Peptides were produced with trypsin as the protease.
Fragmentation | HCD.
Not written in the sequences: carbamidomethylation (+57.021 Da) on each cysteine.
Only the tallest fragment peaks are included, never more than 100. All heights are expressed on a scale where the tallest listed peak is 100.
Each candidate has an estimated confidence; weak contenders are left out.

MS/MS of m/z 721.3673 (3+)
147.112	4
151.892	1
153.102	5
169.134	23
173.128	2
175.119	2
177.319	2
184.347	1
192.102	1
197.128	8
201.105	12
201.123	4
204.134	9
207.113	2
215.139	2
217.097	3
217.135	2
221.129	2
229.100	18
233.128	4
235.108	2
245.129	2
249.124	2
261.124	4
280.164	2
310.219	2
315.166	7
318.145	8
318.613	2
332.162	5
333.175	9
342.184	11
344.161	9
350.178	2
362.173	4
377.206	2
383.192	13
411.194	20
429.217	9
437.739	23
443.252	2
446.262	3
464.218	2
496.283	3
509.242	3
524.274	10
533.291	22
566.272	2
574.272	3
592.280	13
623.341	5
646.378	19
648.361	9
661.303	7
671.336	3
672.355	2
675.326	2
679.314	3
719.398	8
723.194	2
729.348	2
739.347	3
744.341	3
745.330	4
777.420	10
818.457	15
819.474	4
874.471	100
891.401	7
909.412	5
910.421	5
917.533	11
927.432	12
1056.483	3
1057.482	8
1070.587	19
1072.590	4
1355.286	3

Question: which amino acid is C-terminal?
Lysine, symbol K.

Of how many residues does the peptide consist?
Residues: 19.

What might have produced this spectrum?
FSTPYTFTFPVPMISIEGK
Confidence: 99%

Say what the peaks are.
147.112 [y1], 204.134 [y2], 333.175 [y3], 446.262 [y4], 533.291 [y5], 646.378 [y6], 777.420 [y7], 874.471 [y8], 437.739 [y8++], 1070.587 [y10], 235.108 [b2], 315.166 [y3-H2O], 217.097 [b2-H2O], 318.145 [b3-H2O], 679.314 [b6-H2O], 927.432 [b8-H2O], 207.113 [a2], 169.134 [internal-PV-CO], 173.128 [internal-IS-CO], 197.128 [internal-PV], 201.105 [internal-PM-CO], 201.123 [internal-IS], 217.135 [internal-FP-CO], 221.129 [internal-TF-CO], 229.100 [internal-PM], 233.128 [internal-PY-CO], 245.129 [internal-FP], 249.124 [internal-TF], 261.124 [internal-PY], 332.162 [internal-MIS], 342.184 [internal-PMI], 344.161 [internal-TPY-H2O], 362.173 [internal-TPY], 429.217 [internal-PMIS], 443.252 [internal-ISIE], 509.242 [internal-PYTF]